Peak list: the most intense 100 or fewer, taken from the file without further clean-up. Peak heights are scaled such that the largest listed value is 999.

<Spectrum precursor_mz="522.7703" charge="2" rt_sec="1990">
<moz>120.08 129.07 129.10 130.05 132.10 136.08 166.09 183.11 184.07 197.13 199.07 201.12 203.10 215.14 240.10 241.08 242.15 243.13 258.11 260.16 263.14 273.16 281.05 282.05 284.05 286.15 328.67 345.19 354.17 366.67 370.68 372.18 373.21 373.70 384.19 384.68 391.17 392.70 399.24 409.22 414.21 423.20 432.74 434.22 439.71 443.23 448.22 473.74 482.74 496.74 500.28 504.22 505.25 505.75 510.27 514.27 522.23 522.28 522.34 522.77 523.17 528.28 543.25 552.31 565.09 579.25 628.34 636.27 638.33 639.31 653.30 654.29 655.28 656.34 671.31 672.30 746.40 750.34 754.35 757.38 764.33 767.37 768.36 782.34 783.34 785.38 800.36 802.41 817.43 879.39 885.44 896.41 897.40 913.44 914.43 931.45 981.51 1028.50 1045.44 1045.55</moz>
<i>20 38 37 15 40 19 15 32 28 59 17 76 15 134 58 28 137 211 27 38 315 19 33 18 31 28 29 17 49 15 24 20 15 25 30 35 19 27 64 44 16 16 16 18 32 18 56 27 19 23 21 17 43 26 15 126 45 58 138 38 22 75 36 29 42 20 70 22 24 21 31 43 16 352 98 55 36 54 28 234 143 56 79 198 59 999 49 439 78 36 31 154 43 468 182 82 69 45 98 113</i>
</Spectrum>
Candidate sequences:
1. LEREQEQL (fairly confident, 85%)
2. ERLEQEQL (doubtful, 10%)
Error: +1.3 ppm
Matched intensity: 56%
Bonds covered: 7 of 7
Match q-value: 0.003
Explained peaks for the first candidate: 132.10 = y1+ +L, 260.16 = y2+ +Q, 802.41 = y6+, 931.45 = y7+ +E, 243.13 = b2+ +LE, 399.24 = b3+ +R, 528.28 = b4+ +E, 656.34 = b5+ +Q, 328.67 = b5++, 785.38 = b6+ +E, 913.44 = b7+ +Q, 242.15 = y2-H2O+, 372.18 = y3-NH3+, 392.70 = y6-H2O++, 510.27 = b4-H2O+, 638.33 = b5-H2O+, 639.31 = b5-NH3+, 767.37 = b6-H2O+, 768.36 = b6-NH3+, 384.19 = b6-H2O++, 384.68 = b6-NH3++, 896.41 = b7-NH3+, 448.22 = b7-H2O++, 215.14 = a2+, 500.28 = a4+, 628.34 = a5+, 757.38 = a6+, 885.44 = a7+, 522.77 = parent++, 240.10 = int. EQ-H2O, 258.11 = int. EQ, 286.15 = int. ER, 414.21 = int. REQ, 543.25 = int. EREQ

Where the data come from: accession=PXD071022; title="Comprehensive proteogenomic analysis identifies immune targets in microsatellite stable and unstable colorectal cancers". Sample species: Homo sapiens. Experimental condition: material: primary tumor tissue (large intestine); clinical group: colorectal adenocarcinoma; extract: HLA class I peptides (W6/32 immunoprecipitation). The peptides under study were measured in the absence of a protease digestion step. Instrument for these spectra: Orbitrap Ascend.